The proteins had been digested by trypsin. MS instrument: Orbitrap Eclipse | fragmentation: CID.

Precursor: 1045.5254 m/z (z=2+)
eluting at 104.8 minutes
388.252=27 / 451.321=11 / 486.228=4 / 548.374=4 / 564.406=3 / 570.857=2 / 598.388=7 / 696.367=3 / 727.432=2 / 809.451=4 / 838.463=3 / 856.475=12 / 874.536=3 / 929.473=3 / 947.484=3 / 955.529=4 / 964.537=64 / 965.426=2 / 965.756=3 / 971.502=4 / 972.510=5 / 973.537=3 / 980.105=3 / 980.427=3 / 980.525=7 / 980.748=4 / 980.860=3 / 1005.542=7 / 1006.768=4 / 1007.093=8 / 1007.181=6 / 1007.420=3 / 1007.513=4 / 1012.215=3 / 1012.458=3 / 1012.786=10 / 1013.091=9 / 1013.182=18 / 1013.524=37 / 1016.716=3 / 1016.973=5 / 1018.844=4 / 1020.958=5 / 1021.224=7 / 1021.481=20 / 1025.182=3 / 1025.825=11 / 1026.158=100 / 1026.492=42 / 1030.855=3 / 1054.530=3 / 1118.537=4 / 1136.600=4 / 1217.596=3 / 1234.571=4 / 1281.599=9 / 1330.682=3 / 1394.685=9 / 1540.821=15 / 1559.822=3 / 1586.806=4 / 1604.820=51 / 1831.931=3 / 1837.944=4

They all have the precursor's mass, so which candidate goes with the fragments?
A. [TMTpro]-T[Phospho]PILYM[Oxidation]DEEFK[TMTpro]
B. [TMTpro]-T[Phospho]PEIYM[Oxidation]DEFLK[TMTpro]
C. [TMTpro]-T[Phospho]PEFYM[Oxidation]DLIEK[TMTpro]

A, that is, [TMTpro]-T[Phospho]PILYM[Oxidation]DEEFK[TMTpro]. Looking at matched b and y ions, we get 14 for A, 5 for B and 3 for C.

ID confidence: 99%
Ions assigned: 451.321: y1, 486.228: b1, 598.388: y2, 696.367: b3, 727.432: y3, 809.451: b4, 838.463: y4-H2O, 856.475: y4, 874.536: b5-H3PO4, 971.502: y5, 972.510: b5, 1013.524: precursor-CH4SO²⁺, 1118.537: y6, 1136.600: b7-H3PO4, 1217.596: y7-CH4SO, 1234.571: b7, 1281.599: y7, 1330.682: y8-CH4SO, 1394.685: y8, 1540.821: y10-CH4SO, 1586.806: y10-H2O, 1604.820: y10